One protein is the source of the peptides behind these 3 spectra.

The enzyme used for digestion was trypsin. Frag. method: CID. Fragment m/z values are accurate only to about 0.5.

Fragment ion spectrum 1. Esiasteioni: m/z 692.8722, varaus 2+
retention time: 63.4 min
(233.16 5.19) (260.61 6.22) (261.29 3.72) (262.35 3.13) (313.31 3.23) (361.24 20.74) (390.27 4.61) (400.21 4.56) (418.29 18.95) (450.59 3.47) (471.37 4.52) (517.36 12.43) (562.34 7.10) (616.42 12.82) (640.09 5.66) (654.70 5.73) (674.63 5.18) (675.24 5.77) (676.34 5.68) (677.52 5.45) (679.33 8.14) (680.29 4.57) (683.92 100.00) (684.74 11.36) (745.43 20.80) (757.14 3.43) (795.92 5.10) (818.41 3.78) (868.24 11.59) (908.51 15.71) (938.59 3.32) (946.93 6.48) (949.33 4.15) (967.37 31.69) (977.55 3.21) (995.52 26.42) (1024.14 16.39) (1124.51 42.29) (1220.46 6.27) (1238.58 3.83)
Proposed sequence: LFESYEVVGTLK (0.99)
Peak annotations:
a2: 233.16
b2: 261.29
y3: 361.24
b3: 390.27
y4-H2O: 400.21
y4: 418.29
y5: 517.36
y6: 616.42
precursor-H2O²⁺: 683.92
y7: 745.43
b7: 868.24
y8: 908.51
b8-H2O: 949.33
b8: 967.37
y9-H2O: 977.55
y9: 995.52
y10: 1124.51
b11-H2O: 1220.46
b11: 1238.58

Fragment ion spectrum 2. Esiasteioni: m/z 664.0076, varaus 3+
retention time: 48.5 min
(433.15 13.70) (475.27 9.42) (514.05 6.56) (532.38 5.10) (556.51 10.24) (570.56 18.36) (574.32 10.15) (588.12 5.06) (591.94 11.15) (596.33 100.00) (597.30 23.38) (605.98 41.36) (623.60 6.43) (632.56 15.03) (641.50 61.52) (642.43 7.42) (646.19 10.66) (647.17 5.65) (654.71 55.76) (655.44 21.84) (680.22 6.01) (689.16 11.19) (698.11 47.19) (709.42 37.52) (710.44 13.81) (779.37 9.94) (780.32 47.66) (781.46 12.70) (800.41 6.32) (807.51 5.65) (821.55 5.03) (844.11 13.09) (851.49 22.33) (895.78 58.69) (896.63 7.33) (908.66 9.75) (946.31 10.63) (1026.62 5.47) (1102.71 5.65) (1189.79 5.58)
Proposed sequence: VTGSTKPEPELAALYEER (0.99)
Peak annotations:
y3: 433.15
b10²⁺: 514.05
b11²⁺: 570.56
b6: 574.32
y4: 596.33
y4+i: 597.30
b12²⁺: 605.98
b13-H2O²⁺: 632.56
b13²⁺: 641.50
b14-H2O²⁺: 689.16
b14²⁺: 698.11
y5: 709.42
y5+i: 710.44
b15²⁺: 779.37
y6: 780.32
y6+i: 781.46
b8: 800.41
b16²⁺: 844.11
y7: 851.49
y16²⁺: 895.78
b17²⁺: 908.66
y17²⁺: 946.31
b10: 1026.62

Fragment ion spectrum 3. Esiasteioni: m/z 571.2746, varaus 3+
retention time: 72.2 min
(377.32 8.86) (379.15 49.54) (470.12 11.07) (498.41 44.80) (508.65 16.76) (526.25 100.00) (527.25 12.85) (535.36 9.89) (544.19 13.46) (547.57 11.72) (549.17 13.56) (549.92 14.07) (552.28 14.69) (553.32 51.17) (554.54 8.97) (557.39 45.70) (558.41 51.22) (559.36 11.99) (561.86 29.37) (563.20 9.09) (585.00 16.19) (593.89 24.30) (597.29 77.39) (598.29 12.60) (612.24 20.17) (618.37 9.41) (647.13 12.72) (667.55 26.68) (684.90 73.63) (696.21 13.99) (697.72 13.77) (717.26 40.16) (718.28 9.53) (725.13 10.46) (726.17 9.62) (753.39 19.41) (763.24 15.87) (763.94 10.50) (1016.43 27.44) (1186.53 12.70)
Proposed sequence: ADMTQAVLEGVAFGM(ox)R (0.99)
Peak annotations:
y7²⁺: 377.32
y3: 379.15
y9²⁺: 498.41
b10²⁺: 508.65
y4: 526.25
y4+i: 527.25
b11²⁺: 558.41
b12-H2O²⁺: 585.00
b12²⁺: 593.89
y5: 597.29
y5+i: 598.29
b6: 618.37
b13²⁺: 667.55
y6 or b14²⁺: 696.21
y13²⁺: 697.72
b7: 717.26
b7+i: 718.28
y7: 753.39
y14²⁺: 763.24
b10: 1016.43
b12: 1186.53

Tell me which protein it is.
Xylulose kinase (xylB, A0A1M5ZXK1, Butyrivibrio fibrisolvens).

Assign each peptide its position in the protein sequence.
LFESYEVVGTLK (205-216), ADMTQAVLEGVAFGMR (363-378), VTGSTKPEPELAALYEER (455-472).

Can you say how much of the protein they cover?
46 of the 492 residues, or 9%.